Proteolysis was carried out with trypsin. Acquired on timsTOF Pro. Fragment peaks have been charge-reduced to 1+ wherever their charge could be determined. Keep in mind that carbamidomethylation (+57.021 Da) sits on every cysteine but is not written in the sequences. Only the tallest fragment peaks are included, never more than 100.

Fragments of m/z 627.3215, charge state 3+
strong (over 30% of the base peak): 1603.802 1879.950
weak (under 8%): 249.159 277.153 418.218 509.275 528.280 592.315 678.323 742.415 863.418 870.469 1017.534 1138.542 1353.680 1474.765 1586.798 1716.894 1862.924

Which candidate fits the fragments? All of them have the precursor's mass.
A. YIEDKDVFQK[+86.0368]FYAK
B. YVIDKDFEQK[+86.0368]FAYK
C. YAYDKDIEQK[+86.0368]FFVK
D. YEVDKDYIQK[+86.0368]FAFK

YIEDKDVFQK[+86.0368]FYAK, labeled A. Matches (b and y ions) = 11 for A, 5 for B, 1 for C and 2 for D.

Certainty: 90%
Fragment annotation: 528.280 (y4) | 742.415 (y5) | 870.469 (y6) | 1017.534 (y7) | 509.275 (y7 2+) | 1474.765 (y11) | 1603.802 (y12) | 1716.894 (y13) | 277.153 (b2) | 863.418 (b7) | 1138.542 (b9) | 1586.798 (y12-NH3) | 249.159 (a2) | 1879.950 (prec)